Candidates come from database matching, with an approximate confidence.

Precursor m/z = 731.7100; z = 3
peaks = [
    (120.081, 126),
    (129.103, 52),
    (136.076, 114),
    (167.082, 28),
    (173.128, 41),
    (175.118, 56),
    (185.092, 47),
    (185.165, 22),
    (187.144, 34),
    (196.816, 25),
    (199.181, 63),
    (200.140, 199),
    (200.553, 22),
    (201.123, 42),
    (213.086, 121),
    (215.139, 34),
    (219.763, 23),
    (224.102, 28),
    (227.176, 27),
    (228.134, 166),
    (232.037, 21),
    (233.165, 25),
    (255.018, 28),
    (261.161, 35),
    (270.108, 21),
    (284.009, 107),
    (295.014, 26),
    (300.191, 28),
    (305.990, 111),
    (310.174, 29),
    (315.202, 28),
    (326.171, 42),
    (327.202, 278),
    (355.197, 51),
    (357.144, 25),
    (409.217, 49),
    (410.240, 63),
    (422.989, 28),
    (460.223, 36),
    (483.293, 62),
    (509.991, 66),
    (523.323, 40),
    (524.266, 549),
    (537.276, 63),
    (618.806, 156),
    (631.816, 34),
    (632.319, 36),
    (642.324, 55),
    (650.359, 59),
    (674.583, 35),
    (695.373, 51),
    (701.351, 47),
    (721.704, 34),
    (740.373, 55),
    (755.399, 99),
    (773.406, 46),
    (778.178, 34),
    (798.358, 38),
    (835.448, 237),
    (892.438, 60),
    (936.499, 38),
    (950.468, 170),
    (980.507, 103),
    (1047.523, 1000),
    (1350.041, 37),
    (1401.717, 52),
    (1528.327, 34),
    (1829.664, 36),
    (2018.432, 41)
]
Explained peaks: 175.118 y1+ +R, 409.217 y3+ +AY, 537.276 y4+ +Q, 650.359 y5+ +L, 835.448 y7+ +GQ, 950.468 y8+ +D, 1047.523 y9+ +P, 524.266 y9++, 1401.717 y13+, 701.351 y13++, 228.134 b2+ +NL, 327.202 b3+ +V, 310.174 b3-NH3+, 410.240 b4-H2O+, 523.323 b5-H2O+, 773.406 b7-H2O+, 200.140 a2+, 167.082 int PS-H2O, 173.128 int VT-CO, 185.092 int PS, 187.144 int TI-CO, 201.123 int VT, 213.086 int PD, 215.139 int TI, 270.108 int PDG, 326.171 int IPD, 355.197 int PSGI, 136.076 Imm-Y
ID: NLVTISYPSGIPDGQLQAYR with an M+1 precursor
Confidence: good
Mods: none; Formula: C98H154N26O31; Calculated monoisotopic mass: 2191.1273 Da; Bonds covered: 10 of 19; Protein: Ufm1-specific protease 2 (UFSP2, Q9NUQ7); Precursor neutral mass: 2192.108 Da (M+1 peak); Residues the ladder does not order: N1-L2, T4-Y7, P8-I11, G14-Q15, A18-Y19

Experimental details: Sample species: Homo sapiens. Digestion protease: trypsin. Fragmentation: HCD.